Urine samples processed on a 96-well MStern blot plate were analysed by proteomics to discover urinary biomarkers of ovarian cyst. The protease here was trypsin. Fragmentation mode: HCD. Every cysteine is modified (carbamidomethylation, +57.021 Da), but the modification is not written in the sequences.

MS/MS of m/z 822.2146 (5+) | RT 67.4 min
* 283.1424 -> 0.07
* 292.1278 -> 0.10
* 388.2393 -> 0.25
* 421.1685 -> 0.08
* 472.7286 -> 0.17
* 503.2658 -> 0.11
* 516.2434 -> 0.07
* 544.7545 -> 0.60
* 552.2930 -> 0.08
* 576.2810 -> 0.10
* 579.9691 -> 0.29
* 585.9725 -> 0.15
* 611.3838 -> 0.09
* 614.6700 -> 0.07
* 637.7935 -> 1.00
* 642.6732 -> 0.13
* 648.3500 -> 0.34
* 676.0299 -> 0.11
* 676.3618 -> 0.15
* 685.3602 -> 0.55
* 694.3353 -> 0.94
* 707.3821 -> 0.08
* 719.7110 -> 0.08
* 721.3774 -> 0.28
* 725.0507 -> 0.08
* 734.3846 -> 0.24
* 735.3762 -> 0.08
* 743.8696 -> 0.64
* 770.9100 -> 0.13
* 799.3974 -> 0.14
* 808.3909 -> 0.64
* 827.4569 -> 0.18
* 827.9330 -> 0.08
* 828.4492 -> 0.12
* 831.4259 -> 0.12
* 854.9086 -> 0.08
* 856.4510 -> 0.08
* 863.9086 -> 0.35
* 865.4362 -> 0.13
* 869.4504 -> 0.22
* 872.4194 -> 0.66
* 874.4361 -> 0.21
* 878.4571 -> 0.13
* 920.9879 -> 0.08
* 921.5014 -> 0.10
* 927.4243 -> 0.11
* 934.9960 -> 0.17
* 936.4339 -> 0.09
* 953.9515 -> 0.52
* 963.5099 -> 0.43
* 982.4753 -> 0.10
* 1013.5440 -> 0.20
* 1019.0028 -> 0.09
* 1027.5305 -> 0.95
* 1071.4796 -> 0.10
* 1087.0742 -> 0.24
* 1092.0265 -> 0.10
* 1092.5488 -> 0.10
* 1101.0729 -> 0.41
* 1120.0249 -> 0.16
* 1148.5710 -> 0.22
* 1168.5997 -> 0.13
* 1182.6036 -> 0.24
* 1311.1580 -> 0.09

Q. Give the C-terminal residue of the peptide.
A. Arginine (R).

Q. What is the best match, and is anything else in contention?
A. {"LLLRDTDRFSSHVGGTLGQFYQEVLWGSPAASDDGRR": 0.99}

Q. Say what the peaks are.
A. 388.2393 y3 | 503.2658 y4 | 472.7286 y9 2+ | 516.2434 y10 2+ | 544.7545 y11 2+ | 637.7935 y12 2+ | 694.3353 y13 2+ | 743.8696 y14 2+ | 808.3909 y15 2+ | 872.4194 y16 2+ | 953.9515 y17 2+ | 1120.0249 y20 2+ | 611.3838 b5 | 827.4569 b7 | 721.3774 b12 2+ | 770.9100 b13 2+ | 827.9330 b15 2+ | 552.2930 b15 3+ | 878.4571 b16 2+ | 585.9725 b16 3+ | 934.9960 b17 2+ | 963.5099 b18 2+ | 642.6732 b18 3+ | 1027.5305 b19 2+ | 685.3602 b19 3+ | 1101.0729 b20 2+ | 734.3846 b20 3+ | 1182.6036 b21 2+ | 831.4259 b22 3+ | 1311.1580 b23 2+ | 874.4361 b23 3+ | 927.4243 y9-NH3 | 1071.4796 y11-NH3 | 863.9086 y16-NH3 2+ | 869.4504 b16-H2O 2+ | 1092.5488 b20-NH3 2+ | 292.1278 internal YQ | 421.1685 internal YQE

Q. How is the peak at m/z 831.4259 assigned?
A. m/z 831.4259 is labelled b22 3+, which refers to the first 22 residues (LLLRDTDRFSSHVGGTLGQFYQ), charge 3+.

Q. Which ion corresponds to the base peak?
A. The peak at m/z 637.7935 belongs to y12 2+, i.e. the last 12 residues (WGSPAASDDGRR), charge 2+.

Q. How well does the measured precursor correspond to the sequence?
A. Calc. m/z 822.2144, error +0.2 ppm.

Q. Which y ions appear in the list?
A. y3, y4, y9, y10, y11, y12, y13, y14, y15, y16, y17 and y20.